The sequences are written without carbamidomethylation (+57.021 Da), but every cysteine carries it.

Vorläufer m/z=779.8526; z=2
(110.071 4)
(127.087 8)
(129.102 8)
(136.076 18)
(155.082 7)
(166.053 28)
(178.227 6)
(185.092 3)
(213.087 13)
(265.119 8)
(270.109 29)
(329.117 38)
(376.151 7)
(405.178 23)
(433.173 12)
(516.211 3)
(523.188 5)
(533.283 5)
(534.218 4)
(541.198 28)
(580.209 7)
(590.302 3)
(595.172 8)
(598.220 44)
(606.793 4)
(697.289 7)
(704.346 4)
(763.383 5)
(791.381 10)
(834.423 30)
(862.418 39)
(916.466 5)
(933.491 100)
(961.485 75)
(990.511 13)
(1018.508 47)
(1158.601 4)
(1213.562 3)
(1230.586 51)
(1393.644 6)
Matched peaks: [(166.053, "y1+ +M(ox)"), (329.117, "y2+ +Y"), (541.198, "y4+ +PD"), (598.220, "y5+ +G"), (697.289, "y6+ +V"), (533.283, "b5+"), (590.302, "b6+ +G"), (704.346, "b8+ +GG"), (791.381, "b9+ +S"), (862.418, "b10+ +A"), (961.485, "b11+ +V"), (1018.508, "b12+ +G"), (1230.586, "b14+ +PD"), (1393.644, "b15+ +Y"), (265.119, "y2-CH4SO+"), (523.188, "y4-H2O+"), (534.218, "y5-CH4SO+"), (580.209, "y5-H2O+"), (1213.562, "b14-NH3+"), (606.793, "b14-H2O++"), (763.383, "a9+"), (834.423, "a10+"), (933.491, "a11+"), (990.511, "a12+"), (127.087, "internal GP-CO"), (155.082, "internal GP"), (185.092, "internal PD-CO"), (213.087, "internal PD"), (270.109, "internal GPD"), (376.151, "internal PDY"), (433.173, "internal GPDY"), (136.076, "imm. Y")]
Peptide matches:
1) RGGVYGGGSAVGPDYM(ox) 99%
Modified residues: oxidation on M16
Chemical formula: C66H99N19O23S
Calculated mass: 1557.6882 Da
Bonds covered: 9 of 15
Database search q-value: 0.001
Neutral mass: 1557.691 Da
Order not shown by the fragments: R1-Y5, P13-D14

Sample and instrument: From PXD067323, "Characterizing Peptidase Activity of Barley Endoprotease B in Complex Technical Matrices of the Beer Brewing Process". The study's record names Hordeum vulgare subsp. vulgare and Komagataella phaffii. No protease digestion was performed before the peptides were measured. Instrument: Orbitrap Fusion Lumos (fragmentation by HCD).